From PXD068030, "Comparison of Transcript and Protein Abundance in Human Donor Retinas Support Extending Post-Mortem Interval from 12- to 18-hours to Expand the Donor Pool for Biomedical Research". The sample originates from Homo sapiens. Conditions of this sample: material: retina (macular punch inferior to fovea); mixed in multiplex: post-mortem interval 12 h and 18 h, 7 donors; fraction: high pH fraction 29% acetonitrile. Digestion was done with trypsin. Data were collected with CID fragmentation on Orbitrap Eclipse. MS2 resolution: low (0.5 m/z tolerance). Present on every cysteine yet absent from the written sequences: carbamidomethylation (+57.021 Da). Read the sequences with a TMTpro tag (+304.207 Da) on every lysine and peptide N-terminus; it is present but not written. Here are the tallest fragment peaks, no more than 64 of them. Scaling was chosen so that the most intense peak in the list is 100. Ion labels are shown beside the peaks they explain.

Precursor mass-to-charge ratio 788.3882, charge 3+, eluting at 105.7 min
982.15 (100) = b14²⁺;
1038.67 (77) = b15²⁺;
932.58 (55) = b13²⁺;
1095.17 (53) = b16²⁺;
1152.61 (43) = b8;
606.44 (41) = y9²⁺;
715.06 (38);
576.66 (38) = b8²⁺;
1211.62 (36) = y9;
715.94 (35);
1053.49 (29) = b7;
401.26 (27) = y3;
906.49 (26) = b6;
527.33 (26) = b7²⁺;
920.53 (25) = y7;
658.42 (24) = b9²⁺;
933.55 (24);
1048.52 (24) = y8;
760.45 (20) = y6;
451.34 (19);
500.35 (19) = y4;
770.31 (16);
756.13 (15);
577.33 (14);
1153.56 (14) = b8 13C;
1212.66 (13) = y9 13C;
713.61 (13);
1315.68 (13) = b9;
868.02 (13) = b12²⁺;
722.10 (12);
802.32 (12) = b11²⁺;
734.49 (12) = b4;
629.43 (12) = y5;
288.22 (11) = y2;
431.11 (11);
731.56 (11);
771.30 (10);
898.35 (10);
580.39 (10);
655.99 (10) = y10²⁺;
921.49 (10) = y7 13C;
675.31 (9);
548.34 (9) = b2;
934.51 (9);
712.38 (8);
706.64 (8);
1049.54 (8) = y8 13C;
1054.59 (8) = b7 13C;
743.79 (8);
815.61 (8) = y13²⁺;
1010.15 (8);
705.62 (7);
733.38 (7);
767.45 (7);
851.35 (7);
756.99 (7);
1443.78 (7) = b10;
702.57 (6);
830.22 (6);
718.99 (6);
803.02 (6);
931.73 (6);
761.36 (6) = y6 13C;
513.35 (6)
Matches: {"GWGEGDFVYQCMEVLLR": "firm, 99%"}
Mods: only the fixed ones
Elemental formula: C100[13C]7H160N24[15N]2O30S2
Precursor error: +0.7 ppm
Protein's organism: Homo sapiens
Order not shown by the fragments: G1-W2, G3-E4, G5-D6